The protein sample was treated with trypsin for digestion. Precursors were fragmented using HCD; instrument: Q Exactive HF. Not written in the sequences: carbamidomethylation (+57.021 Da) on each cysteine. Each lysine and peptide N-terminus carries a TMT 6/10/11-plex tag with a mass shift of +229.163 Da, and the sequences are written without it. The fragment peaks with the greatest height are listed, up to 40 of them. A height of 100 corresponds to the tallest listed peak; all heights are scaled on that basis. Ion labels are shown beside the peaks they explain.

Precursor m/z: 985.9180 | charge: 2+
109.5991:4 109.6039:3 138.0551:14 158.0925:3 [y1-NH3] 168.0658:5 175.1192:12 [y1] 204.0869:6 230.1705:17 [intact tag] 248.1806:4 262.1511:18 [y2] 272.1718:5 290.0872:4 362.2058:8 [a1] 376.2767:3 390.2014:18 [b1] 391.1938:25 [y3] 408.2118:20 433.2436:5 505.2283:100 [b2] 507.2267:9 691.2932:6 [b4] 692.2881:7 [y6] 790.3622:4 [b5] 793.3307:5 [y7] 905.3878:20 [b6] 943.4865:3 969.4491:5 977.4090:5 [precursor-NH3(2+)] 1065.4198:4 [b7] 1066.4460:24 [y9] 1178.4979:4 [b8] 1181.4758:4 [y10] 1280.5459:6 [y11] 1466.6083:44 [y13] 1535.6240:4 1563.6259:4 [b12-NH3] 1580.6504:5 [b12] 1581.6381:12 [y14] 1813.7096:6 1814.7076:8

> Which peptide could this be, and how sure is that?
CN[+0.9840]GEVDCITGEDESR 99%

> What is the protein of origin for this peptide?
Complement factor I (Cfi, Q61129), residues 283 to 297.

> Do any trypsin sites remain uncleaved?
No site was missed.

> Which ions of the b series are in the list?
b1, b2, b4, b5, b6, b7, b8 and b12.